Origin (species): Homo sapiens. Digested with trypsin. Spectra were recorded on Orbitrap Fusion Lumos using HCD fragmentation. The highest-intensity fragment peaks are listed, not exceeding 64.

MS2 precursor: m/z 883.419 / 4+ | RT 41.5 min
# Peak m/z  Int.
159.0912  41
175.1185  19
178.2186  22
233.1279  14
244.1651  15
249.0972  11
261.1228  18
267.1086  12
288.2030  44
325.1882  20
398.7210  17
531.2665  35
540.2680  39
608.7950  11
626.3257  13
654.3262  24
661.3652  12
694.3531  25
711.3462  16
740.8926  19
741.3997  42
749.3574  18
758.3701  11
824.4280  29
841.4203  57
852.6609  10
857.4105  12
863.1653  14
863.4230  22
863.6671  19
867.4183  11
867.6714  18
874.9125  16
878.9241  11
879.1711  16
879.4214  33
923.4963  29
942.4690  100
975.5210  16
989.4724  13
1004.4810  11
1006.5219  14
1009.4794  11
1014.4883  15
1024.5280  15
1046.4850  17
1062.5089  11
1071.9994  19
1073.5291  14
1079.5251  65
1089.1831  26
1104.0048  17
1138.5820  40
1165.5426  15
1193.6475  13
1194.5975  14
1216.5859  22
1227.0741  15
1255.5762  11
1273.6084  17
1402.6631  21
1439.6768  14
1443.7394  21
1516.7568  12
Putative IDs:
1) YPIEHGIITNWDD[+57.0215]M[+15.9949]EKIWHHTFYNELR, probability 0.35
2) YPIEHGIITNWDDM[+15.9949]E[+57.0215]KIWHHTFYNELR, probability 0.30
3) YPIEHGIITNWDDM[+15.9949]EK[+57.0215]IWHHTFYNELR, probability 0.05
These differ only in where the modification sits.
Assigned peaks under the best match: 159.0912 is imm W, 175.1185 is y1, 233.1279 is a2, 249.0972 is internal EH-H2O, 261.1228 is b2, 267.1086 is internal EH, 288.2030 is y2, 531.2665 is y8-H2O²⁺, 540.2680 is y8²⁺, 608.7950 is y9²⁺, 654.3262 is b11-NH3²⁺, 694.3531 is y5, 711.3462 is b12-H2O²⁺, 758.3701 is y11²⁺, 841.4203 is y6, 867.4183 is precursor-CH4SO⁴⁺, 867.6714 is precursor-CH4SO⁴⁺ 13C, 878.9241 is precursor-H2O⁴⁺, 879.1711 is precursor-NH3⁴⁺, 879.4214 is precursor-NH3⁴⁺ 13C, 923.4963 is b8, 942.4690 is y7, 1006.5219 is b9-H2O, 1014.4883 is y15-CH4SO²⁺, 1046.4850 is y15²⁺, 1062.5089 is y8-NH3, 1071.9994 is y16-CH4SO²⁺, 1079.5251 is y8, 1104.0048 is y16²⁺, 1138.5820 is b10, 1216.5859 is y9, 1402.6631 is y10, 1439.6768 is b12